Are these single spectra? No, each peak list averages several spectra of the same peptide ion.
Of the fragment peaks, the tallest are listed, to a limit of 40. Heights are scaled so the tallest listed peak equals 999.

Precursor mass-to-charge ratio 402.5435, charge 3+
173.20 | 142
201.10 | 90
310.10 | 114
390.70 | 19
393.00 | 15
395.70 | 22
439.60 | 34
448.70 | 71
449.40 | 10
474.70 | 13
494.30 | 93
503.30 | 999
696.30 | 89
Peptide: SLGATHTLDYK
Assignment confidence: 90%
Molecular formula: C53H84N14O18
From protein: Zinc-type alcohol dehydrogenase-like protein C16A3.02c (SPBC16A3.02c, O42909)
Protein's organism: Schizosaccharomyces pombe
Explained peaks: 310.10 = y2; 503.30 = y9(2+); 201.10 = b2; 448.70 = b9(2+); 494.30 = y9-18(2+); 173.20 = a2

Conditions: Sample species: Schizosaccharomyces pombe. Which fragmentation method? CID. Fragment tolerance: 0.5 m/z.